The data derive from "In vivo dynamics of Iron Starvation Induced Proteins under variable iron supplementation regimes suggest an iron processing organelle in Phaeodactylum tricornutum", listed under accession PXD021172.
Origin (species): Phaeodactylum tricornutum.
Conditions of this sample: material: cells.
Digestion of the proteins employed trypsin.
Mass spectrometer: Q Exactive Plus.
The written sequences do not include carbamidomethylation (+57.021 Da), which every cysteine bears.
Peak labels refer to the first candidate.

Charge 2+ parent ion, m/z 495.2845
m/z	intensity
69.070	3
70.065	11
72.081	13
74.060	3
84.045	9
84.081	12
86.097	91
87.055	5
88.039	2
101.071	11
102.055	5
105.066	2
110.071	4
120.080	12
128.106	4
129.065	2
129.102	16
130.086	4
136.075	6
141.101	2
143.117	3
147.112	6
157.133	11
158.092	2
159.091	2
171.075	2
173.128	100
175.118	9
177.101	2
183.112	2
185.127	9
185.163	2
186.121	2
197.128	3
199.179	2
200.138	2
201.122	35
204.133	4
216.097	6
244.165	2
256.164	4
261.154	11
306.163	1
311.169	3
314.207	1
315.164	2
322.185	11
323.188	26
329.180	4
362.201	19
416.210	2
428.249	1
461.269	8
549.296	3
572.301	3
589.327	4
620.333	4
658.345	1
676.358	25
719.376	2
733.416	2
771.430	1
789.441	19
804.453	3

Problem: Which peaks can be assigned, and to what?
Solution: imm. V 72.081 | imm. T 74.060 | imm. Q-NH3 84.045 | imm. K-NH3 84.081 | imm. L/I 86.097 | imm. Q 101.071 | y1-H2O 129.102 | y1-NH3 130.086 | y1 147.112 | a2 173.128 | b2-H2O 183.112 | y2-H2O 186.121 | b2 201.122 | y2 204.133 | internal SQ 216.097 | y3 261.154 | internal ISQ-H2O 311.169 | b3 314.207 | internal SQV 315.164 | internal ISQ 329.180 | y4 362.201 | internal SQVT 416.210 | internal ISQV 428.249 | y5 461.269 | y6-NH3 572.301 | y6 589.327 | y7-H2O 658.345 | y7 676.358 | y8-H2O 771.430 | y8 789.441

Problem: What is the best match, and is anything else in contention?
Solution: {"SIISQVTGGK": "high"}

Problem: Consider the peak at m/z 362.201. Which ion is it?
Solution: m/z 362.201 is due to y4, that is, the last 4 residues (TGGK), charge 1+.

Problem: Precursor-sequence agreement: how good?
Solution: The theoretical m/z is 495.2849, which gives an error of -0.9 ppm.